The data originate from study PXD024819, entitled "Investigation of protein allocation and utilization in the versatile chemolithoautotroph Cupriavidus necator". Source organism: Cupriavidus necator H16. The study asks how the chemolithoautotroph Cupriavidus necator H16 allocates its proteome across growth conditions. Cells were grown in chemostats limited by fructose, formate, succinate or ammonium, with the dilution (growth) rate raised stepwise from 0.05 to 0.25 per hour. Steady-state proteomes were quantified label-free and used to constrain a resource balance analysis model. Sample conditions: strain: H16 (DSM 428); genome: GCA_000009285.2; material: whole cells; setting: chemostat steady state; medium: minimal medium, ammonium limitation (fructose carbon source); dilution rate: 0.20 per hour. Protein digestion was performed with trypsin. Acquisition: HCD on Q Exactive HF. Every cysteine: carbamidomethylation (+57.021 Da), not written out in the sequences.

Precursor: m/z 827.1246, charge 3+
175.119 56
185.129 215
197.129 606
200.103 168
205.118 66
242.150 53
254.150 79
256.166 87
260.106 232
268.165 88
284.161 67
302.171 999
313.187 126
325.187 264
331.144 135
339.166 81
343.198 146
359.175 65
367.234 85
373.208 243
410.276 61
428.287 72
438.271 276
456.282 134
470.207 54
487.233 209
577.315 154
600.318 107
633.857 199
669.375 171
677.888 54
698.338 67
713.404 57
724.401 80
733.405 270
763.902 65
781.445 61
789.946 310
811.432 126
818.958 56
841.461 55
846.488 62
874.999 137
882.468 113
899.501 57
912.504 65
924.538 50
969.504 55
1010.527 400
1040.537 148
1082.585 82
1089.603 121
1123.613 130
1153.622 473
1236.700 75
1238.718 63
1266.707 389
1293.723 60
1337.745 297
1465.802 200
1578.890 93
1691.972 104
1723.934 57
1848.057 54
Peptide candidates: {"ALASIPSRDELIAQLLGVMQAPVS": "50%", "ALASIPSRDELLAQLLGVMQAPVS": "50%"}
The sequence fits with Ile and with Leu.
Measured neutral mass: 2478.352 Da
Fragment assignments for the first candidate:
205.118	y(2)
302.171	y(3)
373.208	y(4)
185.129	b(2)
256.166	b(3)
343.198	b(4)
456.282	b(5)
1040.537	b(10)
1153.622	b(11)
577.315	b(11)++
1266.707	b(12)
633.857	b(12)++
1337.745	b(13)
669.375	b(13)++
1465.802	b(14)
733.405	b(14)++
1578.890	b(15)
789.946	b(15)++
1691.972	b(16)
846.488	b(16)++
874.999	b(17)++
1848.057	b(18)
924.538	b(18)++
1089.603	b(21)++
284.161	y(3)-H2O
325.187	b(4)-H2O
438.271	b(5)-H2O
724.401	b(14)-H2O++
428.287	a(5)
1238.718	a(12)
197.129	int(PV)
200.103	int(AQ)
242.150	int(QL)
260.106	int(MQ)
268.165	int(APV)
313.187	int(IAQ)
331.144	int(MQA)
359.175	int(VMQ)